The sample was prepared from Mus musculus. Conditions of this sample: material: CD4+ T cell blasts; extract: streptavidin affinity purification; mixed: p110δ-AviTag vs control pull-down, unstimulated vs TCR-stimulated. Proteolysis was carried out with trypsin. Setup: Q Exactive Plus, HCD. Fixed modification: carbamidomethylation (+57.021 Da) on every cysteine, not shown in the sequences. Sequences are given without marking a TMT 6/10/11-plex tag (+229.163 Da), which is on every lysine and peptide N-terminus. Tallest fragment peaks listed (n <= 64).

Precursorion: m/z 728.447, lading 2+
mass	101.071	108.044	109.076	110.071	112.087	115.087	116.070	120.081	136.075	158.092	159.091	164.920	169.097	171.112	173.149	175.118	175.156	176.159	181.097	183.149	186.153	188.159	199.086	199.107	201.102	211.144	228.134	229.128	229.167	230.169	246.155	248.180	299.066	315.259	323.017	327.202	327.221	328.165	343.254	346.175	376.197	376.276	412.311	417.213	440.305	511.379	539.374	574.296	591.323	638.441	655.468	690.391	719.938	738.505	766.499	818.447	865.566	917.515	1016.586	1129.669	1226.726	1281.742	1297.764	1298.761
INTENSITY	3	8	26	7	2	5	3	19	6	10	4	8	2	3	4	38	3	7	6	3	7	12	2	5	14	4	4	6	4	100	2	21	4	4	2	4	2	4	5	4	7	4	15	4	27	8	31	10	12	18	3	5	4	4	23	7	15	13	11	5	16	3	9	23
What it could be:
#1 PLVVQVPTFAR: 99%
Chemical formula: C66[13C]4H115N16[15N]O16
Calculated monoisotopic mass: 1454.8812 Da
Intensity explained: 66%
From protein: E3 SUMO-protein ligase CBX4 (Cbx4, O55187)
Protein's organism: Mus musculus
Peak annotations:
175.118	y1
246.155	y2
591.323	y5
690.391	y6
818.447	y7
917.515	y8
1016.586	y9
1129.669	y10
327.221	b1
440.305	b2
539.374	b3
638.441	b4
766.499	b5
865.566	b6
158.092	y1-NH3
229.128	y2-NH3
376.197	y3-NH3
574.296	y5-NH3
412.311	a2
511.379	a3
738.505	a5
719.938	parent-NH3^2+
171.112	int PT-CO
181.097	int PT-H2O
199.107	int PT
228.134	int VQ
327.202	int VVQ
328.165	int PTF-H2O
346.175	int PTF
417.213	int PTFA
101.071	immonium Q
112.087	immonium R-NH3
120.081	immonium F
230.169	cleaved tag